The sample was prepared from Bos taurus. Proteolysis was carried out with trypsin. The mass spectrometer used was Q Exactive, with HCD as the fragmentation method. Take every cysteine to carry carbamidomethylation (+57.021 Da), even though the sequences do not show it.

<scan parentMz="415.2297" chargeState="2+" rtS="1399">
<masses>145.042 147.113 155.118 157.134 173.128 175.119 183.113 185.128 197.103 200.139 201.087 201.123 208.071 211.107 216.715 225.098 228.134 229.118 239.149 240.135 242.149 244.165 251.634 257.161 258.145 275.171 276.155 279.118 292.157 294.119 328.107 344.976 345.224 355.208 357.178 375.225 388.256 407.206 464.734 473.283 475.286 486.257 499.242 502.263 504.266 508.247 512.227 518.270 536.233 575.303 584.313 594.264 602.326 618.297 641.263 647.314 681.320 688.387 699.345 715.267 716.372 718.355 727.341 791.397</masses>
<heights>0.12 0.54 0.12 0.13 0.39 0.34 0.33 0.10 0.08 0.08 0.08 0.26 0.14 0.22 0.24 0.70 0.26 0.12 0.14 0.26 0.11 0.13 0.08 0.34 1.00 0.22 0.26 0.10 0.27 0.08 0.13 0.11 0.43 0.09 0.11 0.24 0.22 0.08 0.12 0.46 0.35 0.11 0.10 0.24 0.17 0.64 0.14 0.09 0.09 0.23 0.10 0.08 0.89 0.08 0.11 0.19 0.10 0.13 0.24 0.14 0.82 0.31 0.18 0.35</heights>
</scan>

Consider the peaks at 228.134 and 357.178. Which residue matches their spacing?
The distance between the peaks is 129.044, which fits the residue mass of glutamate (E), 129.043.

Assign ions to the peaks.
175.119 -> y(1); 345.224 -> y(3); 473.283 -> y(4); 602.326 -> y(5); 716.372 -> y(6); 228.134 -> b(2); 357.178 -> b(3); 584.313 -> y(5)-H2O; 699.345 -> y(6)-NH3; 211.107 -> b(2)-NH3; 200.139 -> a(2)

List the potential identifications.
- LNEQGLR - confident, 98%

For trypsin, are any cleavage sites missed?
No missed cleavages.